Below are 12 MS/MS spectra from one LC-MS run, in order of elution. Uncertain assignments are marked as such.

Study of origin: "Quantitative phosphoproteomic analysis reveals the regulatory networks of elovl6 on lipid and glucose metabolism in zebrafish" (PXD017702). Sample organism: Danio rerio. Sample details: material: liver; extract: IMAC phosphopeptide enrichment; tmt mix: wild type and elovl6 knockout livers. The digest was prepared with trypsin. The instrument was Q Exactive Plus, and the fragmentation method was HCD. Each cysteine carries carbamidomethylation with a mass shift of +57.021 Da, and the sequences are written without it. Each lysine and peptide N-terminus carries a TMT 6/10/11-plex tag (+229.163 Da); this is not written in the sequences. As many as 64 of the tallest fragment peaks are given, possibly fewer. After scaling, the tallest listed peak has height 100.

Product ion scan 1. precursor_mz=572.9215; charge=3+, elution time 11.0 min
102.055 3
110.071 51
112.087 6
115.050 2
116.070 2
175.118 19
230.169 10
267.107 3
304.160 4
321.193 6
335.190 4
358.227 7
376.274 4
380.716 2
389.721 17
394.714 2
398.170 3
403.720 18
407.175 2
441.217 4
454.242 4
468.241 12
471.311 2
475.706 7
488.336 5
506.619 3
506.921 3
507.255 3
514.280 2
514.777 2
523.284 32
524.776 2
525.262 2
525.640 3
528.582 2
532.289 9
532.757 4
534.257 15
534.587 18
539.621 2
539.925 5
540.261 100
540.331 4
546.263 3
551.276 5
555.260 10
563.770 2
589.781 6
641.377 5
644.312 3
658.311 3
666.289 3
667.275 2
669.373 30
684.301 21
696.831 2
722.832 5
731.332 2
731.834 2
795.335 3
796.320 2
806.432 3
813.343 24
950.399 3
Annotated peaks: 102.055 is E immonium, 110.071 is H immonium, 112.087 is R-NH3 immonium, 175.118 is y(1), 230.169 is cleaved tag, 267.107 is int EH, 304.160 is y(2), 358.227 is b(1), 398.170 is y(6)-H2O^2, 403.720 is b(5)-H3PO4^2, 407.175 is y(6)^2, 441.217 is y(3), 468.241 is b(6)-H3PO4^2, 471.311 is b(2), 475.706 is y(7)^2, 532.757 is b(7)-H3PO4^2, 540.261 is prec-H3PO4^3, 540.331 is b(3)-H3PO4, 555.260 is y(4), 589.781 is b(8)-H3PO4^2, 658.311 is b(9)-H3PO4^2, 666.289 is y(5)-H2O, 667.275 is y(5)-NH3, 669.373 is b(4)-H3PO4, 684.301 is y(5), 722.832 is b(10)-H3PO4^2, 795.335 is y(6)-H2O, 796.320 is y(6)-NH3, 806.432 is b(5)-H3PO4, 813.343 is y(6), 950.399 is y(7)
Ranking:
1. QIS[+79.9663]EHEENHER (99%)
Elemental formula: C64[13C]4H107N21[15N]O28P
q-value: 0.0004
Taxon: Danio rerio
Neutral mass: 1715.743 Da

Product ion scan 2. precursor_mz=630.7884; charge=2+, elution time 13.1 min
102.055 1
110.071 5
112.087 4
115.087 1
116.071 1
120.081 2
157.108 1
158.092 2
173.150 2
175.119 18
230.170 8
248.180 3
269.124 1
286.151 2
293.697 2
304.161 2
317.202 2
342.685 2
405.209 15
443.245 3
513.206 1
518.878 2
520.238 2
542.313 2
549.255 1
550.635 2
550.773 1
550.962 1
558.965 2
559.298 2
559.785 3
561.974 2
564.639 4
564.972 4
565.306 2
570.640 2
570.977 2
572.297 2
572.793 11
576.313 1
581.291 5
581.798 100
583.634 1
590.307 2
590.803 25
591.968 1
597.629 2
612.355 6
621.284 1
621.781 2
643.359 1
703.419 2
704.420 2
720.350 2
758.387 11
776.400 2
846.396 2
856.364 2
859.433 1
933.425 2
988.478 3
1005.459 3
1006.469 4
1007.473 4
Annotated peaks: 102.055 is E immonium, 112.087 is R-NH3 immonium, 157.108 is y(1)-H2O, 158.092 is y(1)-NH3, 175.119 is y(1), 230.170 is cleaved tag, 286.151 is y(2)-H2O, 304.161 is y(2), 317.202 is b(1), 405.209 is y(3), 443.245 is b(3)-H3PO4, 520.238 is y(4), 542.313 is b(4)-H3PO4, 581.798 is prec-H3PO4^2, 621.284 is y(5), 621.781 is prec-H2O^2, 643.359 is b(5)-H3PO4, 720.350 is y(6), 758.387 is b(6)-H3PO4, 846.396 is y(8)-H3PO4, 856.364 is b(6), 859.433 is b(7)-H3PO4, 988.478 is b(8)-H3PO4
Ranking:
1. SGS[+79.9663]VTDTER (98%)
Elemental formula: C44[13C]4H83N13[15N]O23P
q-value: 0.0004
Taxon: Danio rerio
Neutral mass: 1259.562 Da

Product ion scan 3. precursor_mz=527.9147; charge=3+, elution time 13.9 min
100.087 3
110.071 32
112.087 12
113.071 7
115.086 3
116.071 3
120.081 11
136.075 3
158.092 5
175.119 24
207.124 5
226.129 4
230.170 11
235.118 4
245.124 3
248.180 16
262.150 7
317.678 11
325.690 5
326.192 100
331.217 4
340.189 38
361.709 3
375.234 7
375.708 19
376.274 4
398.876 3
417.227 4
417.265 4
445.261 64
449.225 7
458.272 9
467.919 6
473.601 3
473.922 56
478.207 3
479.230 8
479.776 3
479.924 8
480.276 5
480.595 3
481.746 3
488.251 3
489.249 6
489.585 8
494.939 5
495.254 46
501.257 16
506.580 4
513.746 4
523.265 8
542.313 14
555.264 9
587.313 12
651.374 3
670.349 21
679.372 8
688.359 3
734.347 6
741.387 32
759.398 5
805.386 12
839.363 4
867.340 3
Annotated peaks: 110.071 is H immonium, 112.087 is R-NH3 immonium, 158.092 is y(1)-NH3, 175.119 is y(1), 207.124 is int PH-CO, 230.170 is cleaved tag, 235.118 is int PH, 245.124 is y(2)-NH3, 262.150 is y(2), 331.217 is b(1), 340.189 is b(4)^2, 375.234 is y(3), 375.708 is b(5)^2, 417.265 is a(2), 445.261 is b(2), 449.225 is b(6)^2, 458.272 is y(4)-H3PO4, 495.254 is prec-H3PO4^3, 506.580 is prec-CH4SO^3, 513.746 is b(7)^2, 542.313 is b(3), 555.264 is b(8)-H3PO4^2, 587.313 is y(5)-H3PO4, 651.374 is a(4), 679.372 is b(4), 734.347 is y(6)-H3PO4, 805.386 is y(7)-H3PO4, 839.363 is y(7)-CH4SO
Ranking:
1. TNPHAM[+15.9949]ET[+79.9663]ISR (99%)
Elemental formula: C59[13C]4H106N18[15N]O24PS
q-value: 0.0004
Taxon: Danio rerio
Neutral mass: 1580.722 Da

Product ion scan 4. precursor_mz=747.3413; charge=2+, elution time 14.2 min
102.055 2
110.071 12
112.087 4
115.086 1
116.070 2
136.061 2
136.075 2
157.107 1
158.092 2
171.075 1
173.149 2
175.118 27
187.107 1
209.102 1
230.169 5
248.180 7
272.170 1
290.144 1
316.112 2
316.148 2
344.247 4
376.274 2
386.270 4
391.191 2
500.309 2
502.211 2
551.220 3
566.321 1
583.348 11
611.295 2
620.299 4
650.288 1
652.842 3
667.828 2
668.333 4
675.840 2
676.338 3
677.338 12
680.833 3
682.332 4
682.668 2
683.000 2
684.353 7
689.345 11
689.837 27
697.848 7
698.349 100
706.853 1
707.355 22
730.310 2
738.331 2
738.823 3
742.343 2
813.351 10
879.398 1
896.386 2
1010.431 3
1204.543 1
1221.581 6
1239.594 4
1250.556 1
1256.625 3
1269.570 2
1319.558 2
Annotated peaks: 112.087 is R-NH3 immonium, 136.075 is Y immonium, 157.107 is y(1)-H2O, 158.092 is y(1)-NH3, 175.118 is y(1), 230.169 is cleaved tag, 290.144 is y(2), 386.270 is b(1), 391.191 is y(3), 500.309 is b(2), 551.220 is y(4), 583.348 is b(3)-H3PO4, 611.295 is b(8)-H3PO4^2, 650.288 is y(5), 698.349 is prec-H3PO4^2, 738.331 is prec-H2O^2, 738.823 is prec-NH3^2, 813.351 is y(6), 896.386 is y(7)-H3PO4, 1010.431 is y(8)-H3PO4, 1221.581 is b(8)-H3PO4, 1319.558 is b(8)
Ranking:
1. RNT[+79.9663]YVCTDR (95%)
Elemental formula: C55[13C]4H98N18[15N]O22PS
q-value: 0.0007
Neutral mass: 1492.668 Da

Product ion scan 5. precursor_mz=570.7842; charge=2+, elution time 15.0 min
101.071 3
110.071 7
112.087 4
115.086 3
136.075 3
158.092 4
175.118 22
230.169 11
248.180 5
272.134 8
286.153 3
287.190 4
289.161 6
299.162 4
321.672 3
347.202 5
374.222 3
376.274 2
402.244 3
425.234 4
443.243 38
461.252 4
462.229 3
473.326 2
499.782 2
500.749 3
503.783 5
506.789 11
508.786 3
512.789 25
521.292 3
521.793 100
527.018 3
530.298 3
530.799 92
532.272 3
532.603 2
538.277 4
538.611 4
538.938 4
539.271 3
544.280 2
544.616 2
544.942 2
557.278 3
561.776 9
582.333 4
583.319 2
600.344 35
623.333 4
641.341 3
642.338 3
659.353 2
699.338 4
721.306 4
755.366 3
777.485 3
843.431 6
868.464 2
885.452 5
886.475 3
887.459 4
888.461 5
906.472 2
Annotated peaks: 112.087 is R-NH3 immonium, 158.092 is y(1)-NH3, 175.118 is y(1), 230.169 is cleaved tag, 272.134 is y(2)-NH3, 287.190 is b(1), 289.161 is y(2), 374.222 is b(2), 402.244 is y(3), 443.243 is b(3)-H3PO4, 521.793 is prec-H3PO4^2, 561.776 is prec-H2O^2, 582.333 is y(5)-H2O, 583.319 is y(5)-NH3, 600.344 is y(5), 641.341 is b(5)-H3PO4, 721.306 is b(5)-H2O, 868.464 is b(7)-H3PO4
Ranking:
1. GSS[+79.9663]PTLNR (99%)
Elemental formula: C41[13C]4H79N13[15N]O18P
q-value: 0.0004
Taxon: Danio rerio
Neutral mass: 1139.554 Da

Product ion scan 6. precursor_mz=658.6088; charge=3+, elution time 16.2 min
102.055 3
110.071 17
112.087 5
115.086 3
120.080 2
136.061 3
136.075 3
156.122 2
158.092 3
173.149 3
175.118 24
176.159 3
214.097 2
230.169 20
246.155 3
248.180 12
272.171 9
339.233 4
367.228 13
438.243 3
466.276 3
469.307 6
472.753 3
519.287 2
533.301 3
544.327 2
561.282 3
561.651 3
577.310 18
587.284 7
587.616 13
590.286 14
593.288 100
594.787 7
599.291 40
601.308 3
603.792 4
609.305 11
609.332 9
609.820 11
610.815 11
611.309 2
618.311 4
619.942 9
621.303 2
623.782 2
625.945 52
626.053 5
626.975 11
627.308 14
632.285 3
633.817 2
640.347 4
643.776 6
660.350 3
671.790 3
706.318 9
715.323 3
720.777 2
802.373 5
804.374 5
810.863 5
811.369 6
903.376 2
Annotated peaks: 102.055 is E immonium, 110.071 is H immonium, 112.087 is R-NH3 immonium, 158.092 is y(1)-NH3, 175.118 is y(1), 230.169 is cleaved tag, 339.233 is a(1), 367.228 is b(1), 438.243 is b(5)-H3PO4^2, 533.301 is b(3)-H3PO4, 590.286 is y(5), 625.945 is prec-H3PO4^3, 643.776 is b(8)-H3PO4^2, 903.376 is y(8)-H3PO4
Ranking:
1. HPS[+79.9663]WRS[+79.9663]EDQGTER (90%)
Elemental formula: C73[13C]4H119N24[15N]O32P2
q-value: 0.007
Taxon: Danio rerio
Neutral mass: 1972.805 Da

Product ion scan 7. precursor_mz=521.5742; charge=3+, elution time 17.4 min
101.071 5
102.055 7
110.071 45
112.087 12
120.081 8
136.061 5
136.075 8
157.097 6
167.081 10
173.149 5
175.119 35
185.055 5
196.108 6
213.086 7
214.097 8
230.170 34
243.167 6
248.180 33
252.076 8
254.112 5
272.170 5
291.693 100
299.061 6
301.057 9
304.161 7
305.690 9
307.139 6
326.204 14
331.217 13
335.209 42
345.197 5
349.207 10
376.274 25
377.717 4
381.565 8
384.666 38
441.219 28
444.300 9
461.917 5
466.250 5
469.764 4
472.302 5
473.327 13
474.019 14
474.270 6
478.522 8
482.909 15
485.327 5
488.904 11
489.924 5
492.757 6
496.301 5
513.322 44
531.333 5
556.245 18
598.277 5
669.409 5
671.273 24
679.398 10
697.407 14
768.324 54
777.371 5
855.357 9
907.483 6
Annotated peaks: 102.055 is E immonium, 110.071 is H immonium, 112.087 is R-NH3 immonium, 175.119 is y(1), 230.170 is cleaved tag, 304.161 is y(2), 331.217 is b(1), 384.666 is y(6)^2, 441.219 is y(3), 444.300 is b(2), 513.322 is b(3)-H3PO4, 556.245 is y(4), 671.273 is y(5), 697.407 is b(5)-H3PO4, 768.324 is y(6), 777.371 is b(5)-H2O, 855.357 is y(7)
Ranking:
1. TLS[+79.9663]PSPDDHER (90%)
2. TLSPS[+79.9663]PDDHER (10%)
These differ only in where the modification sits.
Elemental formula: C59[13C]4H101N17[15N]O26P
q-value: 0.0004
Taxon: Danio rerio
Neutral mass: 1561.701 Da

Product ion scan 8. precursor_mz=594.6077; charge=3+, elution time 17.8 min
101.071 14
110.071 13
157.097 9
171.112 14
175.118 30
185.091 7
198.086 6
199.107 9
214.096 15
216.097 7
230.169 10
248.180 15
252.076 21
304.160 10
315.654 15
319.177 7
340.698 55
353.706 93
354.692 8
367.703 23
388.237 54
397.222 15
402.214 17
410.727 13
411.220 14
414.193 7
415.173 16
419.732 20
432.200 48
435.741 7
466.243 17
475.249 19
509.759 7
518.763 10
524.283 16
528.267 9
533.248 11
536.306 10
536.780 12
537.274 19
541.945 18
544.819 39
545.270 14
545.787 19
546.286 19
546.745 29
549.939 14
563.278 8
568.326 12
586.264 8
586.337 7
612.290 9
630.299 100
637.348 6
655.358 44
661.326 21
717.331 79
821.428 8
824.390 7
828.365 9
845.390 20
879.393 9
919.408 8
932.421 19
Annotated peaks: 101.071 is Q immonium, 175.118 is y(1), 230.169 is cleaved tag, 315.654 is y(5)^2, 388.237 is b(2), 414.193 is y(7)-H2O^2, 415.173 is y(3)-NH3, 432.200 is y(3), 533.248 is y(4), 568.326 is b(4)-H2O, 586.337 is b(4), 612.290 is y(5)-H2O, 630.299 is y(5), 655.358 is b(5)-H3PO4, 717.331 is y(6), 828.365 is y(7)-NH3, 845.390 is y(7), 919.408 is b(7)-H2O, 932.421 is y(8)
Ranking:
1. GTPTS[+79.9663]PSQSPTPCR (98%)
Elemental formula: C67[13C]4H118N20[15N]O28PS
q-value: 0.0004
Taxon: Danio rerio
Neutral mass: 1780.801 Da

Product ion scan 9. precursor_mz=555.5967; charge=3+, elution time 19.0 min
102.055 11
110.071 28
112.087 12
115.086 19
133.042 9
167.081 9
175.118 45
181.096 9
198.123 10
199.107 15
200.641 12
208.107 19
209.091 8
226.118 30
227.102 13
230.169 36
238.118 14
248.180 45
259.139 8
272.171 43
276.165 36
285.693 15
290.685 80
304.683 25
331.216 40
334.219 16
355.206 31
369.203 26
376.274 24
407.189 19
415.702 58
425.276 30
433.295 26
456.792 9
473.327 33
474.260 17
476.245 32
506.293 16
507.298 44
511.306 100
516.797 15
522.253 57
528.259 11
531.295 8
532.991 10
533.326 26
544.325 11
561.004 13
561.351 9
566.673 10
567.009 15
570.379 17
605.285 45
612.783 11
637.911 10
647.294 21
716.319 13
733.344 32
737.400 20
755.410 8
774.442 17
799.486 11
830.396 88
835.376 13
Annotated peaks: 102.055 is E immonium, 112.087 is R-NH3 immonium, 175.118 is y(1), 230.169 is cleaved tag, 259.139 is y(2)-NH3, 276.165 is y(2), 331.216 is b(1), 407.189 is y(7)-NH3^2, 415.702 is y(7)^2, 476.245 is y(4), 511.306 is b(3)-H3PO4, 605.285 is y(5), 716.319 is y(6)-NH3, 733.344 is y(6), 737.400 is b(5)-H3PO4, 830.396 is y(7), 835.376 is b(5)
Ranking:
1. TPT[+79.9663]PEPQEAETR (99%)
Elemental formula: C64[13C]4H111N17[15N]O28P
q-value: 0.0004
Taxon: Danio rerio
Neutral mass: 1663.768 Da

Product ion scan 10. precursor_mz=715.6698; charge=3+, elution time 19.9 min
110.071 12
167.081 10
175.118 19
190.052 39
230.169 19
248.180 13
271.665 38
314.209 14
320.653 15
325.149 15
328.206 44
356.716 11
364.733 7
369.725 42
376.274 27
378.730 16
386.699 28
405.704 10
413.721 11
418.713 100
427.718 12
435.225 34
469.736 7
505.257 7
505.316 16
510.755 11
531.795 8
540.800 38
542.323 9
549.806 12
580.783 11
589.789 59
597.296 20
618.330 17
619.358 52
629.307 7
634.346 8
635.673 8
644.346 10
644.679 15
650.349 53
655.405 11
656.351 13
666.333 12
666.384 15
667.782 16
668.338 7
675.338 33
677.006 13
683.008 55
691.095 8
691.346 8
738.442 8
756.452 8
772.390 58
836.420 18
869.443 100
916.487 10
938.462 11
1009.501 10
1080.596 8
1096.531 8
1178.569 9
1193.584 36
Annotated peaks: 175.118 is y(1), 230.169 is cleaved tag, 271.665 is b(3)-H3PO4^2, 320.653 is b(3)^2, 328.206 is b(4)-H3PO4^2, 378.730 is b(5)-H3PO4^2, 386.699 is y(7)^2, 418.713 is b(5)-H2O^2, 427.718 is b(5)^2, 435.225 is y(8)^2, 469.736 is y(9)-H3PO4^2, 505.257 is y(10)-H3PO4^2, 510.755 is b(7)-H2O^2, 542.323 is b(3)-H3PO4, 589.789 is b(9)-H3PO4^2, 597.296 is y(12)-H3PO4^2, 655.405 is b(4)-H3PO4, 675.338 is y(6), 683.008 is prec-H3PO4^3, 756.452 is b(5)-H3PO4, 772.390 is y(7), 836.420 is b(5)-H2O, 869.443 is y(8), 938.462 is y(9)-H3PO4, 1009.501 is y(10)-H3PO4, 1096.531 is y(11)-H3PO4, 1178.569 is b(9)-H3PO4, 1193.584 is y(12)-H3PO4
Ranking:
1. RSS[+79.9663]ITPSAS[+79.9663]PPPTQSSR (80%)
2. RS[+79.9663]SITPSAS[+79.9663]PPPTQSSR (20%)
These differ only in where the modification sits.
Taxon: Danio rerio
Neutral mass: 2143.988 Da

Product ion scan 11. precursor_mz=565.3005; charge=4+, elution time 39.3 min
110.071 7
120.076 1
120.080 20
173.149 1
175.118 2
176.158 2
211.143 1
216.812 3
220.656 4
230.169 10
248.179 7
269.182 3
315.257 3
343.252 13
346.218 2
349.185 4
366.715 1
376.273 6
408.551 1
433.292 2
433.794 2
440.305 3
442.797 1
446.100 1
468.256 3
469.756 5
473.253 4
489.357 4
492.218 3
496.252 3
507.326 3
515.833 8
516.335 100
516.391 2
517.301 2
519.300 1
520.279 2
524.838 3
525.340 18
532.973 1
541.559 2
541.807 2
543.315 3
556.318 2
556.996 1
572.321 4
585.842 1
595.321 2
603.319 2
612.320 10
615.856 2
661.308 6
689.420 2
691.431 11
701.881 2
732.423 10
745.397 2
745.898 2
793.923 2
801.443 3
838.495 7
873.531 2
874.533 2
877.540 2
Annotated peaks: 110.071 is H immonium, 120.080 is F immonium, 230.169 is cleaved tag, 315.257 is a(1), 343.252 is b(1), 349.185 is int PPPG, 366.715 is y(4)^2, 376.273 is y(1), 440.305 is b(2), 469.756 is y(6)-H3PO4^2, 496.252 is int PPPGF, 520.279 is y(7)-H3PO4^2, 595.321 is int PPPGFV, 612.320 is y(9)-H3PO4^2, 661.308 is y(9)^2, 691.431 is b(5), 732.423 is y(4), 801.443 is y(5)-H3PO4, 838.495 is b(6)
Ranking:
1. LPPPGFVPSTHS[+79.9663]PQMK (98%)
Elemental formula: C95[13C]8H163N22[15N]2O28PS
Taxon: Danio rerio
Neutral mass: 2257.173 Da

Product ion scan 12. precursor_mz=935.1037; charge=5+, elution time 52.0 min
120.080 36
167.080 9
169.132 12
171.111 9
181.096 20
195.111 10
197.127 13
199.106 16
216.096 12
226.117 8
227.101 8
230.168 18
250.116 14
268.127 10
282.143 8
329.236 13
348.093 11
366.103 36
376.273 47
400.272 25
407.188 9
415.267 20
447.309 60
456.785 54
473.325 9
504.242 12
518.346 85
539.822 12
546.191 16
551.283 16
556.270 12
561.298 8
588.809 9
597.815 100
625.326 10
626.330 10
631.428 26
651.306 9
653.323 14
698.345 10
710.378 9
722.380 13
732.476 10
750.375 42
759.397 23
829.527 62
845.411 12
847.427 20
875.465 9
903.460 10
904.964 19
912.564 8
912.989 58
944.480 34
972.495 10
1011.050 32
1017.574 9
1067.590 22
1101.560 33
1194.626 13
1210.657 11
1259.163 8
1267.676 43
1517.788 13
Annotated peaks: 120.080 is F immonium, 169.132 is int PV-CO, 171.111 is int PT-CO, 181.096 is int PT-H2O, 195.111 is int PP, 197.127 is int PV, 199.106 is int PT, 216.096 is int SQ, 230.168 is cleaved tag, 282.143 is int PSP, 329.236 is b(1), 348.093 is int PST[+79.9663]-H2O, 366.103 is int PST[+79.9663], 376.273 is y(1), 400.272 is b(2), 407.188 is int PPPD, 415.267 is y(6)^2, 447.309 is y(2), 456.785 is y(7)-H3PO4^2, 504.242 is int PPPPD, 518.346 is y(3), 556.270 is int PPDFV, 588.809 is y(9)-H2O^2, 597.815 is y(9)^2, 631.428 is y(4), 651.306 is int PPPPDF, 653.323 is int PPPDFV, 732.476 is y(5), 759.397 is b(12)^2, 829.527 is y(6), 912.564 is y(7)-H3PO4, 912.989 is b(15)^2, 972.495 is y(16)^2, 1011.050 is b(17)^2, 1067.590 is b(18)^2, 1194.626 is y(9), 1210.657 is b(21)^2, 1259.163 is b(22)-NH3^2, 1267.676 is b(22)^2, 1517.788 is b(12)
Ranking:
1. VAPSPSPLLEHCPPLPVISQANPPPPPPDFVPST[+79.9663]PTLAAK (85%)
Elemental formula: C207[13C]8H339N48[15N]2O61PS
Taxon: Danio rerio
Neutral mass: 4670.482 Da